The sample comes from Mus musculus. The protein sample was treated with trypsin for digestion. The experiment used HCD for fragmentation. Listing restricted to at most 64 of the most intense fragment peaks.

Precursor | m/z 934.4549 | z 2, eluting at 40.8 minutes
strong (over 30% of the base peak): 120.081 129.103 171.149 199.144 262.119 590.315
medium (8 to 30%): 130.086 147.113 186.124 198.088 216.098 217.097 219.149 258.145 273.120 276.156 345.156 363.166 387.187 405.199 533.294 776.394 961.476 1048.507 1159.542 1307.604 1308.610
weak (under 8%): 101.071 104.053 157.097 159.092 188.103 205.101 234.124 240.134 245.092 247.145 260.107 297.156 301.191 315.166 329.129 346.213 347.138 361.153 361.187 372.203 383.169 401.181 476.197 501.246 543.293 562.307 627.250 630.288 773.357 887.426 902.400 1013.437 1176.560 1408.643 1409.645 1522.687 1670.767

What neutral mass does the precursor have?
It comes to 1866.895 Da, via (m/z − 1.00728) × 2.

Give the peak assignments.
101.071 (imm Q), 104.053 (imm M), 120.081 (imm F), 129.103 (y1-18), 130.086 (y1-17), 147.113 (y1), 159.092 (imm W), 171.149 (a2), 186.124 (GK internal), 188.103 (NT-28 internal), 198.088 (NT-18 internal), 199.144 (b2), 216.098 (NT internal), 219.149 (VF-28 internal), 234.124 (FN-28 internal), 247.145 (VF internal), 258.145 (y2-18), 260.107 (MQ internal), 262.119 (FN internal), 273.120 (QSG internal), 276.156 (y2), 297.156 (GKE-18 internal), 315.166 (GKE internal), 329.129 (NTM-18 internal), 345.156 (FNT-18 internal), 346.213 (b3), 347.138 (NTM internal), 361.153 (TMQ internal), 361.187 (VFN internal), 363.166 (FNT internal), 372.203 (WGK internal), 387.187 (y3-18), 401.181 (QSGQ internal), 405.199 (y3), 501.246 (WGKE internal), 533.294 (y4), 543.293 (b5-18), 590.315 (y5), 776.394 (y6), 887.426 (y7-17), 961.476 (y8), 1048.507 (y9), 1159.542 (y10-17), 1176.560 (y10), 1307.604 (y11), 1308.610 (y11 13C), 1408.643 (y12), 1409.645 (y12 13C), 1522.687 (y13)

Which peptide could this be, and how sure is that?
VVFNTMQSGQWGKEEK [0.99]

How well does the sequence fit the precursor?
Theory gives m/z 934.4540; the error is then +1.0 ppm.

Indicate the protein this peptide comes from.
Galectin-4 (Lgals4, Q8K419), residues 74 to 89.

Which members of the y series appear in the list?
y1, y2, y3, y4, y5, y6, y8, y9, y10, y11, y12 and y13.

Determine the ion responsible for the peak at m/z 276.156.
Identity of m/z 276.156: y2 - the last 2 residues (EK), charge 1+.